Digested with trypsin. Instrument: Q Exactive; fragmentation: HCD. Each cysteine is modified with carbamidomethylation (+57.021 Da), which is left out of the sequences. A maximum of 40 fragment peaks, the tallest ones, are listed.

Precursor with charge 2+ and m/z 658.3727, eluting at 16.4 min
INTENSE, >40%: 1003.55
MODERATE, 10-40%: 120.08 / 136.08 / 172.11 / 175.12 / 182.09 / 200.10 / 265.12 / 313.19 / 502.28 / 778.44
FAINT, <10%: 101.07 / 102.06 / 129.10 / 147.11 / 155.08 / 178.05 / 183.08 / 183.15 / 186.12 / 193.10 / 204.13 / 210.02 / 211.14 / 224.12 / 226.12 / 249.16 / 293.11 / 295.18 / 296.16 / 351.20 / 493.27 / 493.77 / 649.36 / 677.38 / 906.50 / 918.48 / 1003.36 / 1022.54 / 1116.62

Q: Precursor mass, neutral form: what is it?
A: 1314.731 Da [(m/z − 1.00728) × 2].

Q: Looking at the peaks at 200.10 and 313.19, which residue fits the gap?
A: The gap amounts to 113.09; the matching residue is leucine or isoleucine (L/I) at residue mass 113.08.

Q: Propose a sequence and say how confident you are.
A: QAIPQTFEILR
Confidence in the match: 0.98

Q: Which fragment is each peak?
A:
- 175.12: y1
- 778.44: y6
- 906.50: y7
- 1003.55: y8
- 502.28: y8++
- 1116.62: y9
- 200.10: b2
- 313.19: b3
- 493.27: y8-H2O++
- 493.77: y8-NH3++
- 182.09: b2-H2O
- 183.08: b2-NH3
- 295.18: b3-H2O
- 296.16: b3-NH3
- 101.07: a1
- 172.11: a2
- 649.36: precursor-H2O++
- 183.15: int. IP-CO
- 211.14: int. IP
- 226.12: int. PQ
- 102.06: Imm-E
- 120.08: Imm-F

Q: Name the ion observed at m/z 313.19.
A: The peak at m/z 313.19 comes from b3, that is, the first 3 residues (QAI), charge 1+.

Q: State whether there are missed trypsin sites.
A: Missed sites: 0.

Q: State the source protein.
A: Phospholipid-transporting ATPase (DDB_G0269380, Q55E61, Dictyostelium discoideum), residues 327 to 337.